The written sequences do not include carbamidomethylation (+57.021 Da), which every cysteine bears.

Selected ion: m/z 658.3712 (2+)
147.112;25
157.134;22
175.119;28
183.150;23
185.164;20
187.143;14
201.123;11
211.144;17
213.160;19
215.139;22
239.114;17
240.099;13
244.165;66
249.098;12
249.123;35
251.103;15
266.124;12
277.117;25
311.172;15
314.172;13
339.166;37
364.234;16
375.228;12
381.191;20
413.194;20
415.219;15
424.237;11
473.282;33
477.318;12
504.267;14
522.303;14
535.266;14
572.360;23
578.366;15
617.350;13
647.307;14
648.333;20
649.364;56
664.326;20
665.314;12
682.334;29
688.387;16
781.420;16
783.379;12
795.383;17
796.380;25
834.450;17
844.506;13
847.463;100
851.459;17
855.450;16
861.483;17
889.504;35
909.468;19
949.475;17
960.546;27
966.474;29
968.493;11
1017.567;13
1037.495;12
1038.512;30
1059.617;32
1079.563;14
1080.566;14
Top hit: QQVLPLDSIFR (firm)
Modified residues: none; Monoisotopic mass: 1314.7296 Da; Share of listed intensity explained: 25%; Backbone bonds with an ion: 5 of 10; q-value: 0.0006; Precursor neutral mass: 1314.728 Da; Residues whose order the peaks leave open: P5-D7, S8-F10
Marked peaks:
- 175.119: y1
- 239.114: b2-H2O
- 240.099: b2-NH3
- 339.166: b3-NH3
- 424.237: y7^2+
- 522.303: y4
- 649.364: precursor-H2O^2+
- 847.463: y7
- 960.546: y8
- 1059.617: y9
Probably co-isolated: QHFPATPLLDYALEVEK (3+), giving y1 147.112, b2 266.124, b3 413.194, y4 504.267, y5 617.350, b6 682.334, y6 688.387, y8 966.474, y9 1079.563

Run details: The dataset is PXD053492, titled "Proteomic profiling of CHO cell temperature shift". This one is from Cricetulus griseus. Recorded for this sample: strain: CHO-K1 (monoclonal antibody producing); material: cells; medium: SFM-II; treatment: temperature shift to 31 °C. Enzyme: trypsin. The peptide ions were fragmented by HCD; the mass spectrometer was Orbitrap Eclipse.